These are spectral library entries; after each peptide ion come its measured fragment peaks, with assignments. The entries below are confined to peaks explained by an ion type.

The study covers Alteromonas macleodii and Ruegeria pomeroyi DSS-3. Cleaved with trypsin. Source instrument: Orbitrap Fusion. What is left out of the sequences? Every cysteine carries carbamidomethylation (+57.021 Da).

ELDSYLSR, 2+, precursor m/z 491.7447
> x 158.092 RelativeIntensity 107 label y1-NH3
> x 173.128 RelativeIntensity 47 label LS-CO internal
> x 175.071 RelativeIntensity 173 label DS-CO internal
> x 175.119 RelativeIntensity 567 label y1
> x 183.112 RelativeIntensity 64 label LS-H2O internal
> x 185.055 RelativeIntensity 45 label DS-H2O internal
> x 201.123 RelativeIntensity 210 label LS internal
> x 203.066 RelativeIntensity 110 label DS internal
> x 215.139 RelativeIntensity 764 label a2
> x 223.107 RelativeIntensity 204 label SY-CO internal
> x 225.123 RelativeIntensity 460 label b2-H2O
> x 243.133 RelativeIntensity 106 label b2
> x 245.124 RelativeIntensity 173 label y2-NH3
> x 251.102 RelativeIntensity 82 label SY internal
> x 262.150 RelativeIntensity 590 label y2
> x 340.151 RelativeIntensity 154 label b3-H2O
> x 348.118 RelativeIntensity 108 label DSY-H2O internal
> x 357.223 RelativeIntensity 71 label y3-H2O
> x 358.208 RelativeIntensity 71 label y3-NH3
> x 361.676 RelativeIntensity 18 label y6-H2O²⁺
> x 364.187 RelativeIntensity 20 label SYL internal
> x 366.130 RelativeIntensity 66 label DSY internal
> x 375.234 RelativeIntensity 763 label y3
> x 427.181 RelativeIntensity 143 label b4-H2O
> x 521.274 RelativeIntensity 19 label y4-NH3
> x 538.300 RelativeIntensity 513 label y4
> x 607.319 RelativeIntensity 47 label y5-H2O
> x 625.329 RelativeIntensity 722 label y5
> x 722.342 RelativeIntensity 141 label y6-H2O
> x 740.355 RelativeIntensity 999 label y6
> x 853.440 RelativeIntensity 56 label y7
Conf.: near certain, 99%

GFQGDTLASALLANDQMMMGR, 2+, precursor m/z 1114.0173
> x 158.092 RelativeIntensity 43 label y1-NH3
> x 175.118 RelativeIntensity 188 label y1
> x 177.102 RelativeIntensity 208 label a2
> x 186.087 RelativeIntensity 102 label QG internal
> x 187.144 RelativeIntensity 44 label TL-CO internal
> x 205.097 RelativeIntensity 157 label b2
> x 215.138 RelativeIntensity 49 label TL internal
> x 232.140 RelativeIntensity 315 label y2
> x 274.103 RelativeIntensity 119 label GDT internal
> x 276.133 RelativeIntensity 62 label FQ internal
> x 301.115 RelativeIntensity 326 label QGD internal
> x 333.156 RelativeIntensity 144 label b3
> x 363.180 RelativeIntensity 275 label y3
> x 402.164 RelativeIntensity 37 label QGDT internal
> x 448.183 RelativeIntensity 64 label FQGD internal
> x 494.224 RelativeIntensity 215 label y4
> x 505.212 RelativeIntensity 53 label b5
> x 606.254 RelativeIntensity 128 label b6
> x 625.262 RelativeIntensity 124 label y5
> x 701.328 RelativeIntensity 62 label b7-H2O
> x 719.336 RelativeIntensity 112 label b7
> x 736.296 RelativeIntensity 105 label y6-NH3
> x 753.317 RelativeIntensity 555 label y6
> x 772.363 RelativeIntensity 166 label b8-H2O
> x 790.375 RelativeIntensity 42 label b8
> x 868.340 RelativeIntensity 184 label y7
> x 930.428 RelativeIntensity 54 label b10-H2O
> x 931.411 RelativeIntensity 42 label b10-NH3
> x 982.391 RelativeIntensity 454 label y8
> x 1053.428 RelativeIntensity 952 label y9
> x 1149.483 RelativeIntensity 52 label y10-NH3
> x 1166.511 RelativeIntensity 881 label y10
> x 1279.596 RelativeIntensity 645 label y11
> x 1350.636 RelativeIntensity 466 label y12
> x 1437.661 RelativeIntensity 958 label y13
> x 1508.704 RelativeIntensity 999 label y14
> x 1621.792 RelativeIntensity 227 label y15
> x 1622.790 RelativeIntensity 312 label y15 M+1
> x 1722.819 RelativeIntensity 129 label y16
> x 1723.834 RelativeIntensity 172 label y16 M+1
> x 1894.888 RelativeIntensity 165 label y18
Conf.: near certain, 99%

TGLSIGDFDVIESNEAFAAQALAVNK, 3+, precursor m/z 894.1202
> x 159.076 RelativeIntensity 79 label b2
> x 171.113 RelativeIntensity 109 label GL internal
> x 173.093 RelativeIntensity 65 label EA-CO internal
> x 185.129 RelativeIntensity 96 label AL internal
> x 185.166 RelativeIntensity 82 label VI-CO internal
> x 191.118 RelativeIntensity 130 label AF-CO internal
> x 200.103 RelativeIntensity 132 label AQ internal
> x 201.087 RelativeIntensity 127 label EA internal
> x 201.123 RelativeIntensity 259 label LS internal
> x 202.083 RelativeIntensity 274 label SN internal
> x 213.160 RelativeIntensity 59 label VI internal
> x 214.119 RelativeIntensity 152 label VN internal
> x 215.139 RelativeIntensity 249 label IE-CO internal
> x 217.081 RelativeIntensity 138 label ES internal
> x 219.113 RelativeIntensity 145 label AF internal
> x 243.134 RelativeIntensity 267 label IE internal
> x 244.092 RelativeIntensity 460 label NE internal
> x 244.130 RelativeIntensity 315 label y2-NH3
> x 256.164 RelativeIntensity 100 label ALA internal
> x 261.156 RelativeIntensity 999 label y2
> x 271.140 RelativeIntensity 147 label AAQ internal
> x 272.161 RelativeIntensity 228 label b3
> x 286.140 RelativeIntensity 105 label IGD internal
> x 290.147 RelativeIntensity 85 label AFA internal
> x 312.155 RelativeIntensity 133 label IES-H2O internal
> x 313.115 RelativeIntensity 87 label ESN-H2O internal
> x 315.131 RelativeIntensity 100 label NEA internal
> x 330.166 RelativeIntensity 290 label IES internal
> x 331.125 RelativeIntensity 321 label ESN internal
> x 341.181 RelativeIntensity 463 label b4-H2O
> x 359.193 RelativeIntensity 145 label b4
> x 360.226 RelativeIntensity 461 label y3
> x 384.223 RelativeIntensity 106 label AQAL internal
> x 431.263 RelativeIntensity 842 label y4
> x 454.266 RelativeIntensity 144 label b5-H2O
> x 460.168 RelativeIntensity 125 label ESNE internal
> x 472.276 RelativeIntensity 121 label b5
> x 544.346 RelativeIntensity 404 label y5
> x 615.383 RelativeIntensity 368 label y6
> x 726.412 RelativeIntensity 147 label y7-NH3
> x 743.435 RelativeIntensity 294 label y7
> x 814.481 RelativeIntensity 717 label y8
> x 885.518 RelativeIntensity 818 label y9
> x 906.416 RelativeIntensity 383 label b9
> x 936.483 RelativeIntensity 566 label y18-H2O²⁺
> x 987.487 RelativeIntensity 237 label b10-H2O
> x 1005.482 RelativeIntensity 319 label b10
> x 1032.592 RelativeIntensity 594 label y10
> x 1103.629 RelativeIntensity 440 label y11
> x 1118.575 RelativeIntensity 254 label b11
Conf.: near certain, 99%

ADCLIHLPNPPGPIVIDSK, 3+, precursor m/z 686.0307
> x 159.076 RelativeIntensity 172 label a2
> x 187.071 RelativeIntensity 197 label b2
> x 234.145 RelativeIntensity 370 label y2
> x 347.101 RelativeIntensity 125 label b3
> x 460.178 RelativeIntensity 118 label b4
> x 462.251 RelativeIntensity 161 label y4
> x 511.797 RelativeIntensity 385 label y10²⁺
> x 710.326 RelativeIntensity 297 label b6
> x 823.409 RelativeIntensity 335 label b7
> x 828.491 RelativeIntensity 999 label y8
> x 925.536 RelativeIntensity 360 label y9
> x 1022.582 RelativeIntensity 179 label y10
> x 1034.510 RelativeIntensity 245 label b9
Conf.: near certain, 99%

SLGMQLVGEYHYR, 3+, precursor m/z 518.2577
> x 158.093 RelativeIntensity 69 label y1-NH3
> x 173.128 RelativeIntensity 999 label a2
> x 175.119 RelativeIntensity 307 label y1
> x 183.113 RelativeIntensity 24 label b2-H2O
> x 201.123 RelativeIntensity 240 label b2
> x 258.145 RelativeIntensity 133 label b3
> x 317.127 RelativeIntensity 289 label GMQ internal
> x 332.123 RelativeIntensity 57 label GEY-H2O internal
> x 338.183 RelativeIntensity 74 label y2
> x 350.135 RelativeIntensity 136 label GEY internal
> x 412.686 RelativeIntensity 76 label y6²⁺
> x 430.214 RelativeIntensity 69 label LGMQ internal
> x 462.221 RelativeIntensity 44 label y7²⁺
> x 475.242 RelativeIntensity 65 label y3
> x 573.786 RelativeIntensity 20 label y9-H2O²⁺
> x 574.280 RelativeIntensity 82 label y9-NH3²⁺
> x 638.305 RelativeIntensity 121 label y4
> x 767.347 RelativeIntensity 56 label y5
> x 807.337 RelativeIntensity 19 label y6-NH3
> x 824.367 RelativeIntensity 605 label y6
> x 923.440 RelativeIntensity 322 label y7
> x 1036.519 RelativeIntensity 173 label y8
Conf.: near certain, 99%